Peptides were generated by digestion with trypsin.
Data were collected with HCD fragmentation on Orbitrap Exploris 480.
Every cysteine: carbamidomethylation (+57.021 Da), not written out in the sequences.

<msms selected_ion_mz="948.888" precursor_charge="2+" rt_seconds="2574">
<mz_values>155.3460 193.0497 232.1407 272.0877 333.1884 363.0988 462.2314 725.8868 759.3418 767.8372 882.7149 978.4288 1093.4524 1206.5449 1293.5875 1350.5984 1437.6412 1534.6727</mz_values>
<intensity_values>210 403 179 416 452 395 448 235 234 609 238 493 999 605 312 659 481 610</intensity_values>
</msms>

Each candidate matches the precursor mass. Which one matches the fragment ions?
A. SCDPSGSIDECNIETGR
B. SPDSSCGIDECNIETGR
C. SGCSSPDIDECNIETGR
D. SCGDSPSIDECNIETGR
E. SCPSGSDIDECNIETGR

A (SCDPSGSIDECNIETGR). Series b and y, matched ions: 12 for A, 6 for B, 6 for C, 7 for D and 6 for E.

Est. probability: 0.99
Fragment matches: y2 (232.14), y3 (333.19), b3 (363.10), y4 (462.23), y14-17^2 (759.34), y14^2 (767.84), y8 (978.43), y9 (1093.45), y10 (1206.54), y11 (1293.59), y12 (1350.60), y13 (1437.64), y14 (1534.67)